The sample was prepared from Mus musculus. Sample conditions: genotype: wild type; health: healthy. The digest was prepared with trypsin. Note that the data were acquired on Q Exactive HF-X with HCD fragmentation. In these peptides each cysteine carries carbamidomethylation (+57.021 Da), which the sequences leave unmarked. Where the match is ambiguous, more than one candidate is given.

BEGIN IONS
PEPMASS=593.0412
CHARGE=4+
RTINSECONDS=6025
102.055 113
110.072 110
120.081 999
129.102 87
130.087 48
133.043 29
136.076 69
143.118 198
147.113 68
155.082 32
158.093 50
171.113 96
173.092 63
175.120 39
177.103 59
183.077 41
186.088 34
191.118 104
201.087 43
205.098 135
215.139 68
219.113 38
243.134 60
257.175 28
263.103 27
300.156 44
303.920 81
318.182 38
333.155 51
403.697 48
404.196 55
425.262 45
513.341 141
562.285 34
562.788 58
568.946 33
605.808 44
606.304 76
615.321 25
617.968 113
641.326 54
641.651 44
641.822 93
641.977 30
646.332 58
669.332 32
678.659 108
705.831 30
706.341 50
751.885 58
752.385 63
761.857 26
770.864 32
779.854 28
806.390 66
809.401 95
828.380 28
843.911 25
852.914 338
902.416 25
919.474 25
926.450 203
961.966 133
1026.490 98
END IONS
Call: FGIEAFSDCLRYEMHPLGVK
How sure: very high, 99%
Chemical formula: C107H161N27O30S2
Calculated mass: 2368.1344 Da
Intensity explained: 74%
Backbone bonds with an ion: 9 of 19
Precursor neutral mass: 2368.136 Da
Identified fragments: E immonium = 102.06 | H immonium = 110.07 | F immonium = 120.08 | y1-H2O = 129.10 | y1-NH3 = 130.09 | C(cam) immonium = 133.04 | Y immonium = 136.08 | int GI-CO = 143.12 | y1 = 147.11 | int GI = 171.11 | int EA-CO = 173.09 | a2 = 177.10 | int EA-H2O = 183.08 | int AF-CO = 191.12 | int EA = 201.09 | b2 = 205.10 | int IE-CO = 215.14 | int AF = 219.11 | int IE = 243.13 | y5 2+ = 257.18 | int GIE = 300.16 | b3 = 318.18 | y5 = 513.34 | y14 3+ = 568.95 | y15 3+ = 617.97 | y16 3+ = 641.65 | y12 2+ = 751.89 | y12 2+ isotope = 752.39 | y13 2+ = 809.40 | y14-H2O 2+ = 843.91 | y14 2+ = 852.91 | y15 2+ = 926.45 | y16 2+ = 961.97 | y17 2+ = 1026.49
Looks chimeric with: NAFACFDEEASGFIHEDHLR [z=4] - y1 = 175.12 | b2 = 186.09 | b3 = 333.16 | b4 = 404.20 | y3 = 425.26 | y5 = 669.33 | y6 = 806.39 | y7 = 919.47